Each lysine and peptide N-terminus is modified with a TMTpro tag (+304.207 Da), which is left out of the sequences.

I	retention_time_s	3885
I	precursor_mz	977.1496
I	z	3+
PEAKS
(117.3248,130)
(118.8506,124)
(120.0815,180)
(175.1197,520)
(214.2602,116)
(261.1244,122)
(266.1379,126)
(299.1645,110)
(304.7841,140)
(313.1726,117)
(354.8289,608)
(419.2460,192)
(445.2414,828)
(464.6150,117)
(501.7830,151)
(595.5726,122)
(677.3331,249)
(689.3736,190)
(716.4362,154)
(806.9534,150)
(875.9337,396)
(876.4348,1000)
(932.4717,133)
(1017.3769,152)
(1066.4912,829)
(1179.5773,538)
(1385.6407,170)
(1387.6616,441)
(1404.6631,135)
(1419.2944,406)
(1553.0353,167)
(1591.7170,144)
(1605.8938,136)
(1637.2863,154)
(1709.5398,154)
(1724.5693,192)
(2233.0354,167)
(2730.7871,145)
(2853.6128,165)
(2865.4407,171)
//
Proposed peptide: SERPDLVFEEEDLPYEEEIMR (0.90)
Modified residues: only the fixed ones
Formula: C122[13C]7H198N28[15N]2O45S
Monoisotopic mass: 2928.4024 Da
Mass error: +8.4 ppm
Matched intensity: 44%
Cleavages seen: 8 of 20
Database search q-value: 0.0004
Protein's organism: Mus musculus
Order not fixed by the main ion series: S1-D5, V7-E9, E10-D12, P14-E16, I19-M20
Marked peaks:
175.1197 → y1
419.2460 → y3
677.3331 → y5
1066.4912 → y8
1179.5773 → y9
445.2414 → b5 2+
501.7830 → b6 2+
689.3736 → b9 2+
875.9337 → b12 2+
932.4717 → b13 2+
266.1379 → y4-NH3 2+
261.1244 → PY internal
120.0815 → Imm-F

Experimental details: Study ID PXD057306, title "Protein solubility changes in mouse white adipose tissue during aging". Taxonomy: Mus musculus. Sample details: run type: fraction series; material: white adipose tissue; fraction: basic pH reverse phase fraction 12. enzyme=trypsin. Instrument = Q Exactive HF; fragmentation = HCD.